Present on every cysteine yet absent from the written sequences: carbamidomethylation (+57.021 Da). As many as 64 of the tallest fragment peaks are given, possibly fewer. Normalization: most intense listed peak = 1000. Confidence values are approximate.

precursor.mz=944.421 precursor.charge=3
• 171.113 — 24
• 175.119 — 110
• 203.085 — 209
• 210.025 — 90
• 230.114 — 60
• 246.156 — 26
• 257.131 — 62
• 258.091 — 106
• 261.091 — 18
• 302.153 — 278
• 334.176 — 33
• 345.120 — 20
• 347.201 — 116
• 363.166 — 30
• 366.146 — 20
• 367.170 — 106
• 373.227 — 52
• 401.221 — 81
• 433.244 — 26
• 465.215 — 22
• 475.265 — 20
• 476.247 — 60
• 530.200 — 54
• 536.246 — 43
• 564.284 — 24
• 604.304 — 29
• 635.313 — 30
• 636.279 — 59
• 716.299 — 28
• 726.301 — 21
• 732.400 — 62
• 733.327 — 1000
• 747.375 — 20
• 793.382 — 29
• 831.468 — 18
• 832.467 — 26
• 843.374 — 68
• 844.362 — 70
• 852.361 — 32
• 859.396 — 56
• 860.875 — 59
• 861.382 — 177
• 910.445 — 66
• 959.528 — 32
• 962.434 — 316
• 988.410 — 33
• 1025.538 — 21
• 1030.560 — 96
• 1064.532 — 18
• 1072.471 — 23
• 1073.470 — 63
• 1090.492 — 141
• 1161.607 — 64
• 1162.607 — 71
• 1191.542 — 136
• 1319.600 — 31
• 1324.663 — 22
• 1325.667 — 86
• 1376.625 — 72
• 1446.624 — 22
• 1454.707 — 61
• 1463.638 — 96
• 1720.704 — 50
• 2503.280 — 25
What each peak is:
175.119	y(1)
203.085	b(2)
230.114	y(4)-NH3 2+
246.156	y(2)
258.091	int PC
302.153	b(3)
334.176	int VYA
345.120	int SPC
347.201	y(3)
363.166	int YAQ
367.170	y(6) 2+
373.227	a(4)
401.221	b(4)
433.244	int VVYA
476.247	y(4)
530.200	int PCSGGA
564.284	b(5)
635.313	b(6)
636.279	y(5)
716.299	y(6)-NH3
733.327	y(6)
843.374	y(7)-H2O
844.362	y(7)-NH3
852.361	y(16)-NH3 2+
860.875	y(16) 2+
861.382	y(7)
910.445	b(8)
962.434	y(8)
1072.471	y(9)-H2O
1073.470	y(9)-NH3
1090.492	y(9)
1191.542	y(10)
1319.600	y(12)
1376.625	y(13)
1446.624	y(14)-NH3
1463.638	y(14)
Candidate peptides:
1. AMVVYAQFGGSPCSGGATQTQPCETAR: very high
Monoisotopic mass: 2830.2473 Da | Explained intensity: 77% | Measured neutral mass: 2830.241 Da
Apparently also in the isolation window: VAMMEYMAQVKETAQR/2 at m/z 943.45, with b(2) 171.113, y(4) 475.265, y(5) 604.304, y(6) 732.400, y(7) 831.468, y(8) 959.528, y(9) 1030.560, y(10) 1161.607, y(11) 1324.663

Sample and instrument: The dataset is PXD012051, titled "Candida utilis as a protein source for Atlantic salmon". Organism(s): Salmo salar. The sample: material: blood plasma. Digested with trypsin. The measurements were made on Q Exactive.